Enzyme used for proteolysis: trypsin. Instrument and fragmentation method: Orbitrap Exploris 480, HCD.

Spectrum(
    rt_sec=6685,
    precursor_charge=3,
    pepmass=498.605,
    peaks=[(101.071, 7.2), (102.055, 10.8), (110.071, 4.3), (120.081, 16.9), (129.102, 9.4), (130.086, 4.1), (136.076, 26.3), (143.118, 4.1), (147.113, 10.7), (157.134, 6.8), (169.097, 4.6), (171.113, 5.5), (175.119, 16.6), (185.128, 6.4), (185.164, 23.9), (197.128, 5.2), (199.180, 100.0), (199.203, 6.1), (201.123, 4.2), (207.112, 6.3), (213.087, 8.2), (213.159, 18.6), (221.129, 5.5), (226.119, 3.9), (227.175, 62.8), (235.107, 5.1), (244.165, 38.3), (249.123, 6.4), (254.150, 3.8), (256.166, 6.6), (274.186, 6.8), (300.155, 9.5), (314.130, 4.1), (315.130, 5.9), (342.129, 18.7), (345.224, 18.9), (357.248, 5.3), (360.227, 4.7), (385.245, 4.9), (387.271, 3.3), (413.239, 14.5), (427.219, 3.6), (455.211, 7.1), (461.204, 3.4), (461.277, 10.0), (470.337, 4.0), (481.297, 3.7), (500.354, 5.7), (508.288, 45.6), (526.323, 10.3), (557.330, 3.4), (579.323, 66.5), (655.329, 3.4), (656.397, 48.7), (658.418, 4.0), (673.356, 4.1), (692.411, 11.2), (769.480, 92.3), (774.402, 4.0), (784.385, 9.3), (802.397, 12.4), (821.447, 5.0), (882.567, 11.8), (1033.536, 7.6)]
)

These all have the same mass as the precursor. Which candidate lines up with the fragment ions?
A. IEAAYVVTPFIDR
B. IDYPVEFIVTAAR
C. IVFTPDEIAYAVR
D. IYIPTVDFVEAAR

Which one? C, IVFTPDEIAYAVR. Count the b and y ions that match: 1 for A, 1 for B, 13 for C and 1 for D.

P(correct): 99%
Assigned peaks:
mz,ion
102.055,immonium E
120.081,immonium F
136.076,immonium Y
175.119,y1
185.164,a2
213.159,b2
274.186,y2
342.129,int. PDE
345.224,y3
360.227,b3
455.211,int. PDEI
461.204,int. FTPD
461.277,b4
508.288,y4
579.323,y5
673.356,b6
692.411,y6
774.402,a7
784.385,b7-H2O
802.397,b7
821.447,y7
1033.536,y9
Apparently also in the isolation window: LLIGELLPK, 2+, precursor 498.33. Ions: y1 147.113, b2 227.175, y2 244.165, y3 357.248, b5 526.323, y6 656.397, y7 769.480, y8 882.567